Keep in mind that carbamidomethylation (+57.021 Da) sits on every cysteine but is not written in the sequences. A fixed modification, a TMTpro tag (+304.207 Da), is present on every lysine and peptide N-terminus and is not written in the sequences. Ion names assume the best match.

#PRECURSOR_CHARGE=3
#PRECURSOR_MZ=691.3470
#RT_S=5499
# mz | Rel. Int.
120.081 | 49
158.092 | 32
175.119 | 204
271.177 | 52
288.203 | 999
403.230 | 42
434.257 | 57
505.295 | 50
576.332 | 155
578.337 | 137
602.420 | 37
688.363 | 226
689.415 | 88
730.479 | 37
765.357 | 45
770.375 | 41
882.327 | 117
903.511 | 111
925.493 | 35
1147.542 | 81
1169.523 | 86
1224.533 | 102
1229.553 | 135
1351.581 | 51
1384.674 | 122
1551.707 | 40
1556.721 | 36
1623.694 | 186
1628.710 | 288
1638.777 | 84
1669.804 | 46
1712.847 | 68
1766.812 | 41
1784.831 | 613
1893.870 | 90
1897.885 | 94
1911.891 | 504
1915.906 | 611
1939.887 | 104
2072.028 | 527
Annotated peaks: y(1) +R at 175.12 | y(2) +L at 288.20 | y(3) +D at 403.23 | y(6) +GVE at 688.36 | y(10) at 1147.54 | y(15) at 1638.78 | b(1) +E at 434.26 | b(2) +A at 505.30 | b(3) +A at 576.33 | b(4) +L at 689.42 | b(6) +VD[+21.9819] at 925.49 | b(10) at 1384.67 | b(13) +GVE at 1669.80 | b(14) +D at 1784.83 | y(1)-NH3 at 158.09 | y(2)-NH3 at 271.18 | b(14)-H2O at 1766.81 | prec at 2072.03
Proposed peptide: EAALVDMVNDGVEDLR, carrying a sodium ion in place of a proton (+21.982 Da) at an undetermined site
Estimated probability: 0.90

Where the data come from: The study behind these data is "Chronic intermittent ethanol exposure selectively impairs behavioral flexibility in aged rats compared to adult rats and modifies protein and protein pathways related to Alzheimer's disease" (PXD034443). Taxon: Rattus norvegicus. Experimental condition: material: hippocampus; time: young adult (8 weeks old at start); tmt mix: ethanol gavage and water gavage rats; fraction: 11. Proteins were digested with trypsin. Run on Q Exactive HF.